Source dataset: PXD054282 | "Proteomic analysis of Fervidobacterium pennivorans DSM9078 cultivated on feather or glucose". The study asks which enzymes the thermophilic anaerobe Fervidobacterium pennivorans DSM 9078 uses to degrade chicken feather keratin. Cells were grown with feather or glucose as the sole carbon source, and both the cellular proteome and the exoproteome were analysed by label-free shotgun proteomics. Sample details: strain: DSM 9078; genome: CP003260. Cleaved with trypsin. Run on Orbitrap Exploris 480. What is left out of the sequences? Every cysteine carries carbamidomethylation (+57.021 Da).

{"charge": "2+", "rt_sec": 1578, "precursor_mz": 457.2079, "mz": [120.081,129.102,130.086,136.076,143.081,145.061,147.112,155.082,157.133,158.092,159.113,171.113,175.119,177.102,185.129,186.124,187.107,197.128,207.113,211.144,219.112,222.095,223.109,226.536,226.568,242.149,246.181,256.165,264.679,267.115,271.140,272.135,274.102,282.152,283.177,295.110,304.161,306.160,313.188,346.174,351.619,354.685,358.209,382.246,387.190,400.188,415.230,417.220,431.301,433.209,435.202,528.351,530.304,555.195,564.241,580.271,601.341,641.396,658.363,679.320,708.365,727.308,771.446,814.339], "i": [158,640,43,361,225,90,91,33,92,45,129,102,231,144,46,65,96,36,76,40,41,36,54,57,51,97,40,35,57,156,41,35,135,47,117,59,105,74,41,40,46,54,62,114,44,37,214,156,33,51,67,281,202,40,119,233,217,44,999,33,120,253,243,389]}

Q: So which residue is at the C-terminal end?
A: Arginine (R).

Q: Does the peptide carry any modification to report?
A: Negative.

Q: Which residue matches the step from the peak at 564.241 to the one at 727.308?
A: A residue mass of 163.063, that of tyrosine (Y), matches the observed gap of 163.067.

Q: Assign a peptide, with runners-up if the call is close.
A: {"VSYEEMR": "high, 99%"}

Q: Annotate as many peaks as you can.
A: y6 814.339, Imm-Y 136.076, y5 727.308, y1 175.119, a2 159.113, y4 564.241, b2 187.107, y2 306.160, y3 435.202, y1-NH3 158.092
Likely co-fragmented peptide: AALGAIQNR [z=2] - b2 143.081, b3 256.165, b4 313.188, y3 417.220, y4 530.304, y5 601.341, y6 658.363, y7 771.446